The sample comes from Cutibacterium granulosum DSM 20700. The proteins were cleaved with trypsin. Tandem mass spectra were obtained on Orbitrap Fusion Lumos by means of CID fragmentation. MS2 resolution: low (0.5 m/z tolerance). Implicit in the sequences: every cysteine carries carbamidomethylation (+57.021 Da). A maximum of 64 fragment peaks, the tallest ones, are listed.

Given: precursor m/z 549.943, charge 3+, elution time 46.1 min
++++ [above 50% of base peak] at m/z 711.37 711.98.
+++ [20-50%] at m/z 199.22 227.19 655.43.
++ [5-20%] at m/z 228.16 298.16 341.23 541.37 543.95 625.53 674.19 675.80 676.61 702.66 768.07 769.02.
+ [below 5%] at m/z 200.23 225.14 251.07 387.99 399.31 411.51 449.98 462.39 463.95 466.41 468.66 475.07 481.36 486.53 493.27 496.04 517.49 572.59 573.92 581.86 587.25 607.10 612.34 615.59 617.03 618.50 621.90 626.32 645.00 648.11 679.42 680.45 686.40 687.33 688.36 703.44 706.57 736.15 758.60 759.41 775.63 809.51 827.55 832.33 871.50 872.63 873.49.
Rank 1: LLATSEPDFFTNHR [99%]
Formula: C74H110N20O23 | Explained intensity: 43% | Backbone bonds with an ion: 6 of 13 | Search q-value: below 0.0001 | Protein: alcohol dehydrogenase (NADP(+)) (L860_04660, A0A9X5LUL4) | Taxon: Cutibacterium granulosum
Interpreted peaks: 199.22 a2+; 227.19 b2+; 298.16 b3+; 399.31 b4+; 543.95 p-H2O+++; 581.86 y9++; 625.53 y10++; 674.19 y5+; 675.80 y11++; 702.66 y12-H2O++ or y12-NH3++; 711.37 y12++; 827.55 b8+